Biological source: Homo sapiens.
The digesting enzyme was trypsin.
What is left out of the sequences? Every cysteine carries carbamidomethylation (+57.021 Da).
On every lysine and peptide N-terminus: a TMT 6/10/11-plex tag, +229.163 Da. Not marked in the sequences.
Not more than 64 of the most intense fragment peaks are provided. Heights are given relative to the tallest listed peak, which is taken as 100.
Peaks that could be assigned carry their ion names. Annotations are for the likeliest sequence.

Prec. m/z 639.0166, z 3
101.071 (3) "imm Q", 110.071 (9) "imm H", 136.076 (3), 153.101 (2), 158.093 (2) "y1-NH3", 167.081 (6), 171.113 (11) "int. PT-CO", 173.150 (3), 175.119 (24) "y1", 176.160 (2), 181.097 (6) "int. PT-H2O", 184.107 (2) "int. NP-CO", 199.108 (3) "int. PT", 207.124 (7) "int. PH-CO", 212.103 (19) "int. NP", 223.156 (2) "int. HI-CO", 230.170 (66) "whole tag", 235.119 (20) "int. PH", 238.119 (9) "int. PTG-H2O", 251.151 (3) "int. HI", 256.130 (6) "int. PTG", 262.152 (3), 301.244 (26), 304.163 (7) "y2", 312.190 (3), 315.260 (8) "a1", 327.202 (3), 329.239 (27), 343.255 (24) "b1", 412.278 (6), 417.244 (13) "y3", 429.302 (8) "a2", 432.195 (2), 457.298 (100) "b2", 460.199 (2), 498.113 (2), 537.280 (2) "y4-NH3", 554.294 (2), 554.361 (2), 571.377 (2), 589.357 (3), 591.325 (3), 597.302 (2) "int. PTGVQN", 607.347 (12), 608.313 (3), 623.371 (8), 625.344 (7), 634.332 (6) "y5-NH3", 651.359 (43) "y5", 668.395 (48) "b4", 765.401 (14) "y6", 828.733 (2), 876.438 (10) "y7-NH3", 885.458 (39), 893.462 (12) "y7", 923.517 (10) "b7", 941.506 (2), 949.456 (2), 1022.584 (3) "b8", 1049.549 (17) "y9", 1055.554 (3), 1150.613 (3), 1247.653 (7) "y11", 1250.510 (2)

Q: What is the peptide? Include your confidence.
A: LNPNPTGVQNPHIER (almost certain)

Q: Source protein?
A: Dual specificity mitogen-activated protein kinase kinase 4 (MAP2K4, P45985), residues 61 to 75.

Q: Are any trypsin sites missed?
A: Zero.

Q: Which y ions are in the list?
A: y1, y2, y3, y5, y6, y7, y9 and y11.

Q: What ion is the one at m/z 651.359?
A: m/z 651.359 is labelled y5, which refers to the last 5 residues (PHIER), charge 1+.